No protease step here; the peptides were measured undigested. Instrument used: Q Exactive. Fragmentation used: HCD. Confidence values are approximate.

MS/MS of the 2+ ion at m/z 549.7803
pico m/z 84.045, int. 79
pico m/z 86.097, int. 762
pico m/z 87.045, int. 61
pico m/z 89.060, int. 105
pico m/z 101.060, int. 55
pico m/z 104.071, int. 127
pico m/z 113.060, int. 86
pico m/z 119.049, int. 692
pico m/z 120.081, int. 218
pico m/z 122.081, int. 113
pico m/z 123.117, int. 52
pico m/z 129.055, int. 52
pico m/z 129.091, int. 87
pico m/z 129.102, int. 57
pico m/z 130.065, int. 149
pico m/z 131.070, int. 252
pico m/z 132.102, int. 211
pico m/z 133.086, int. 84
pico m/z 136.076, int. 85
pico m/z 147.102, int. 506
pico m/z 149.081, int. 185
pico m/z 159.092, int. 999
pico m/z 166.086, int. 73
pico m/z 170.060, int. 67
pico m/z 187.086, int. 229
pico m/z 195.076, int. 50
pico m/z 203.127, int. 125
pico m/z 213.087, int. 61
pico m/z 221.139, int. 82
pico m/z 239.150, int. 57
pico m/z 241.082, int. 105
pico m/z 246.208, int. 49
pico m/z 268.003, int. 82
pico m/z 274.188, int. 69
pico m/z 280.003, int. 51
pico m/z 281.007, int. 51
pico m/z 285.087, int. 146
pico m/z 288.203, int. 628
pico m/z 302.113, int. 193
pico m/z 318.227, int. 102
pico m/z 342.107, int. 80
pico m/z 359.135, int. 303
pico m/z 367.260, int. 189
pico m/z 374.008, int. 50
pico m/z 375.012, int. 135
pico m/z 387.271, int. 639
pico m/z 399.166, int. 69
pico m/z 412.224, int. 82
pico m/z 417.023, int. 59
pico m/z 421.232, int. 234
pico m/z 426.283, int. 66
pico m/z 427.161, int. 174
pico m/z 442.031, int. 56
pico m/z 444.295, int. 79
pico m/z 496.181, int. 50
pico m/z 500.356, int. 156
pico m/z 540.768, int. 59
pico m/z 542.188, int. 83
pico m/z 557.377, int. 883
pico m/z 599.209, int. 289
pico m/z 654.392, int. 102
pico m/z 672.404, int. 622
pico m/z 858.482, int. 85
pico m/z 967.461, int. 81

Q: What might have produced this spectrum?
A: (-17.03)-QEWDGLVRI (0.99)

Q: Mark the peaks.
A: 159.092 -> immonium W, 557.377 -> y5, 86.097 -> immonium L/I, 387.271 -> y3, 288.203 -> y2, 672.404 -> y6, 359.135 -> internal WDG, 599.209 -> b5, 421.232 -> y7-NH3^2, 132.102 -> y1, 302.113 -> internal WD, 427.161 -> b3, 500.356 -> y4, 241.082 -> b2, 654.392 -> y6-H2O, 858.482 -> y7, 542.188 -> b4, 967.461 -> b8, 84.045 -> a1, 399.166 -> a3, 426.283 -> internal GLVR, 213.087 -> a2

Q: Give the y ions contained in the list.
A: y1, y2, y3, y4, y5, y6 and y7.